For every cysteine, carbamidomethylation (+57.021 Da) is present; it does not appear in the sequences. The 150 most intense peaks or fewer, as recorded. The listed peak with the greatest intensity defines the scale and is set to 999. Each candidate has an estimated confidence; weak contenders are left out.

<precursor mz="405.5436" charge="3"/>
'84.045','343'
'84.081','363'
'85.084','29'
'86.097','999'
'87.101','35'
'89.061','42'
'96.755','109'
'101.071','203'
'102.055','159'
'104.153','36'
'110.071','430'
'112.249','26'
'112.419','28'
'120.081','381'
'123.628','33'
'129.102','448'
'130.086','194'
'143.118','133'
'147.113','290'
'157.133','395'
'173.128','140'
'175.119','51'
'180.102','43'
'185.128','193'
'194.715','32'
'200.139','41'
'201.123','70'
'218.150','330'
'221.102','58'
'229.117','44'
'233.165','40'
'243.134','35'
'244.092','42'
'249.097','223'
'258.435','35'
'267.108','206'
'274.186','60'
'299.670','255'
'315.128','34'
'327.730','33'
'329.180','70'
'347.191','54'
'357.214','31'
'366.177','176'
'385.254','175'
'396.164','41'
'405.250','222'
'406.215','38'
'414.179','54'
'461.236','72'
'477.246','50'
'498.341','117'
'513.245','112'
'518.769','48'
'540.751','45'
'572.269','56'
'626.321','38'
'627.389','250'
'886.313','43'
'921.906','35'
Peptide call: VEHFLQNEAK
Reliability: very strong
Close rivals: none
Modified residues: none
Elemental formula: C54H83N15O17
Theoretical neutral mass: 1213.6091 Da
Intensity explained: 66%
Bond coverage: 8 of 9
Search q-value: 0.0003
From protein: 6-phosphogluconate dehydrogenase, decarboxylating (TRIADDRAFT_64046, B3S0A8)
Residues the ladder does not order: V1-E2
Annotated peaks: 84.045: immonium E-H2O, 84.081: immonium K-NH3, 85.084: immonium K-NH3 iso1, 86.097: immonium L/I, 87.101: immonium L/I iso1, 101.071: immonium Q, 102.055: immonium E, 110.071: immonium H, 120.081: immonium F, 129.102: y1-H2O+, 130.086: y1-NH3+, 147.113: y1+, 200.139: y2-H2O+, 201.123: a2+, 218.150: y2+, 229.117: b2+, 244.092: NE internal, 249.097: EH-H2O internal, 267.108: EH internal, 315.128: NEA internal, 329.180: y3-H2O+, 347.191: y3+, 366.177: b3+, 396.164: EHF-H2O internal, 414.179: EHF internal, 461.236: y4+, 513.245: b4+, 572.269: y5-NH3+, 626.321: b5+

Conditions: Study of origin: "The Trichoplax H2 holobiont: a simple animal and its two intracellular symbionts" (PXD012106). Derived from Trichoplax sp. H2. Conditions of this sample: material: whole animals. The digestion used trypsin. Spectra were recorded on Q Exactive using HCD fragmentation.